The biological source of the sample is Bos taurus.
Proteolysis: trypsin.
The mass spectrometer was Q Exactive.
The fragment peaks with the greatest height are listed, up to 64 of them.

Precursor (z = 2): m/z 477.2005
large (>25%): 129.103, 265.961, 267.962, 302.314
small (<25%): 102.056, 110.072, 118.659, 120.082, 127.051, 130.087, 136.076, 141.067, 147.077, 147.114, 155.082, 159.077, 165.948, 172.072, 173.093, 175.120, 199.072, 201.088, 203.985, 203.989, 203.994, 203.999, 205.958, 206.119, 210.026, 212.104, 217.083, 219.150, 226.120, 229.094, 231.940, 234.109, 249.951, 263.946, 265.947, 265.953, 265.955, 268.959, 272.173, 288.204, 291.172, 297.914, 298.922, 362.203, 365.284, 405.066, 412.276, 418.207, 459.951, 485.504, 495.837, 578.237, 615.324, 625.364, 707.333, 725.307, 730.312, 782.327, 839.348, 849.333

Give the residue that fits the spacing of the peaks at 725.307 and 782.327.
The residue mass of glycine (G) is 57.021, which matches the gap of 57.020.

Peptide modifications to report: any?
Yes, namely carbamidomethylation on C5.

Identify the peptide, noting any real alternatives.
  NGGFC(+57.02)NER (0.99)

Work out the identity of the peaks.
102.056 -> Imm-E; 120.082 -> Imm-F; 172.072 -> b2; 175.120 -> y1; 229.094 -> b3; 418.207 -> y3; 578.237 -> y4; 725.307 -> y5; 782.327 -> y6; 839.348 -> y7

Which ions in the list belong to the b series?
b2 and b3.

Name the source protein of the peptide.
Wnt inhibitory factor 1 (WIF1, E1BNM8), residues 188 to 195.